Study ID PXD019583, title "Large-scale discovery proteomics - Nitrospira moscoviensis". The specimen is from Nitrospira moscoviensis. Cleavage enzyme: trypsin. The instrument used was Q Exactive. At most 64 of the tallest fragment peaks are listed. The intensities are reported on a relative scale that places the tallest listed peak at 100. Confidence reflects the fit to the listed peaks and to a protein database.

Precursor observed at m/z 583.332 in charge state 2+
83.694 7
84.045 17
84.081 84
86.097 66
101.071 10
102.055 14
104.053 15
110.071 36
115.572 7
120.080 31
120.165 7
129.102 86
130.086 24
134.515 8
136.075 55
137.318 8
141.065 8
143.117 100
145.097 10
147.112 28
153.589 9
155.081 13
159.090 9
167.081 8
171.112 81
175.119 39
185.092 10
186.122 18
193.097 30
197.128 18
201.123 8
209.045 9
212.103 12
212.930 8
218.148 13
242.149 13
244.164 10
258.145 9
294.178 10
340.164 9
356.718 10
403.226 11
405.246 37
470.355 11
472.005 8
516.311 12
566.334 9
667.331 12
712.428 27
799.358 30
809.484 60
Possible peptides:
* AVADPPVLGQAK (confidence 99%)
Mods: none
Explained intensity: 60%
Backbone bonds with an ion: 8 of 11
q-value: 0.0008
Source protein: Putative Extracellular ligand-binding receptor (NITMOv2_3703, A0A0K2GGK7)
Residues: 42-53
Protein's organism: Nitrospira moscoviensis
Order not shown by the fragments: A1-V2, P6-V7, G9-Q10
What each peak is:
- 143.117: a2
- 129.102: y1-H2O
- 84.081: immonium K-NH3
- 171.112: b2
- 86.097: immonium L/I
- 809.484: y8
- 405.246: y8++
- 147.112: y1
- 712.428: y7
- 130.086: y1-NH3
- 197.128: int. PV
- 84.045: immonium Q-NH3
- 218.148: y2
- 242.149: b3
- 516.311: y5
- 403.226: y4
- 101.071: immonium Q
- 294.178: int. PPV
- 356.718: y7++
- 201.123: y2-NH3